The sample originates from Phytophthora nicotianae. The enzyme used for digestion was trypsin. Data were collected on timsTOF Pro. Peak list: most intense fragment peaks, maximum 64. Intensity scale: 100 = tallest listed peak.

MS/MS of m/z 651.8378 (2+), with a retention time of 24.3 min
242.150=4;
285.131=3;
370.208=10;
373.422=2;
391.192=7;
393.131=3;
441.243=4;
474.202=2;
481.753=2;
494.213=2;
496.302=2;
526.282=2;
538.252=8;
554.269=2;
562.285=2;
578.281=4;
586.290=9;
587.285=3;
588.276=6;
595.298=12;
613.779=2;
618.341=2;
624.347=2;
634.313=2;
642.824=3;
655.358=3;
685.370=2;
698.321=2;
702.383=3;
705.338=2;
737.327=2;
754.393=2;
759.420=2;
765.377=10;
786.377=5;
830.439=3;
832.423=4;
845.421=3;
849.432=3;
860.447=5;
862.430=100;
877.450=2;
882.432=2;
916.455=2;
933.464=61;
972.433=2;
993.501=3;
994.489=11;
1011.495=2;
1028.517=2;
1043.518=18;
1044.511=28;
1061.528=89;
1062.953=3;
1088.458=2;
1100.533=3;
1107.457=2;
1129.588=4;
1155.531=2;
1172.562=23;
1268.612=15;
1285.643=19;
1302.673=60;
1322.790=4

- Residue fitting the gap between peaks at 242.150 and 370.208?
  The interval measures 128.058 and matches glutamine (Q), residue mass 128.059.

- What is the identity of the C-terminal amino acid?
  Lysine (K).

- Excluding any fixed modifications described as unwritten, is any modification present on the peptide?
  The answer is no.

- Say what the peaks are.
  538.252,y4
765.377,y6
862.430,y7
933.464,y8
1061.528,y9
595.298,y10²⁺
242.150,b2
370.208,b3
441.243,b4
634.313,y5-NH3
1043.518,y9-H2O
1044.511,y9-NH3
1172.562,y10-NH3
586.290,y10-H2O²⁺
642.824,p-H2O²⁺
1302.673,p
587.285,PNLFD internal

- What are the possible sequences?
  1. LQQAPNLFDEK (0.99)